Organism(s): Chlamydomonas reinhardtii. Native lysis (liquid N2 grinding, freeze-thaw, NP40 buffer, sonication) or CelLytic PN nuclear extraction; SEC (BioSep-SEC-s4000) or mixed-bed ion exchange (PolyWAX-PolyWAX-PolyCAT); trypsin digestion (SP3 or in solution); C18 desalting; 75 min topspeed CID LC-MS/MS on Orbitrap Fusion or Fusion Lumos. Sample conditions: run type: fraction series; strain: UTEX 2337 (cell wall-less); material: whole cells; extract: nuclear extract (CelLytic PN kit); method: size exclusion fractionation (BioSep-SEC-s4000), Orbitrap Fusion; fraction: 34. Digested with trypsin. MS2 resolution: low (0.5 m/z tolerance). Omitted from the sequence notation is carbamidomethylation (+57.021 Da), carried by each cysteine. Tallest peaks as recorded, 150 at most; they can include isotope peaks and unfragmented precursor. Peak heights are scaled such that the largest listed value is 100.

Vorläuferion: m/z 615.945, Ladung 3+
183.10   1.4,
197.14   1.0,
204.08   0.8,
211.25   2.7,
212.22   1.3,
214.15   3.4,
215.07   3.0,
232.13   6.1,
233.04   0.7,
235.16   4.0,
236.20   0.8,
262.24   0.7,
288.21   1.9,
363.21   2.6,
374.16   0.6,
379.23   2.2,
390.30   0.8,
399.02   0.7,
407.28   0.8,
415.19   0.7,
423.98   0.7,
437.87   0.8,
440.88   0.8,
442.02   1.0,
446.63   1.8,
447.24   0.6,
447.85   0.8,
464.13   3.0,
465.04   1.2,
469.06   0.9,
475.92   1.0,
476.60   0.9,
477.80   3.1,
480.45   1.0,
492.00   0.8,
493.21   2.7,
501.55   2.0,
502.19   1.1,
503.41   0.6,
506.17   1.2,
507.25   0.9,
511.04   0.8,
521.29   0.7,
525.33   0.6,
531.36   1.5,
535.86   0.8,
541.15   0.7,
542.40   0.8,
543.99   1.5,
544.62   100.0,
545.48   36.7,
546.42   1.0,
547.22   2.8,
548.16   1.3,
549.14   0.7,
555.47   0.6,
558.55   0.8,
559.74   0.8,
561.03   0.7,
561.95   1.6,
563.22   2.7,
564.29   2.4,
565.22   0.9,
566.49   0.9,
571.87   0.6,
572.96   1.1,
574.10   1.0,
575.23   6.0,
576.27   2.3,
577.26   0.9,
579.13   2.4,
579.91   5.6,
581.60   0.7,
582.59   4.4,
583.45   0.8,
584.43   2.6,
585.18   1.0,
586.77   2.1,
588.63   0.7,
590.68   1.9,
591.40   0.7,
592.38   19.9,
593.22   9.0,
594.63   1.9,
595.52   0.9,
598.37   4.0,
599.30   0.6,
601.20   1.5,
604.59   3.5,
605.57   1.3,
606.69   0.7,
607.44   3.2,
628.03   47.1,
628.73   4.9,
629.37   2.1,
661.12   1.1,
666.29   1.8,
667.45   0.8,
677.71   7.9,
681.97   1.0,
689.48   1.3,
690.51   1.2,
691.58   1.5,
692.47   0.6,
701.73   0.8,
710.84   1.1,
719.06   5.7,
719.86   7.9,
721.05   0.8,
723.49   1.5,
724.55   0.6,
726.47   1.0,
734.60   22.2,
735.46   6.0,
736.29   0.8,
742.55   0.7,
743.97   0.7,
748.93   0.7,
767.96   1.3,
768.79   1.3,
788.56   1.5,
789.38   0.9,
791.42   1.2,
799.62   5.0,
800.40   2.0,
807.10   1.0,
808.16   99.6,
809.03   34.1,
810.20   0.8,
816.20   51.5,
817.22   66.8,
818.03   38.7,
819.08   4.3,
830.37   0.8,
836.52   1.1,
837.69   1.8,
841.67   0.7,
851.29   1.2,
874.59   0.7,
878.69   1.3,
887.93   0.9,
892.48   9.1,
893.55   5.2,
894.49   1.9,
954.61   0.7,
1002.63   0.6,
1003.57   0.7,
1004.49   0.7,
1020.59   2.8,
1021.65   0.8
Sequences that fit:
1. ACFNVPHQPESDFAAR (0.99)
Calculated monoisotopic mass: 1844.8264 Da | Explained intensity: 31% | Source protein: Uncharacterized protein (CHLRE_16g663150v5, A8J8T6) | Residues: 80-95 | Organism: Chlamydomonas reinhardtii | Residues whose order the peaks leave open: A1-C2, P6-H7, P9-R16
Assigned peaks: 214.15: b2-H2O, 232.13: b2, 379.23: b3, 477.80: b8++, 493.21: b4, 575.23: b5-NH3, 576.27: b5-NH3 isotope, 592.38: b5, 593.22: b5 isotope, 628.03: y11++, 734.60: y13++, 808.16: y14++, 892.48: y8, 893.55: y8 isotope, 1020.59: y9, 1021.65: y9 isotope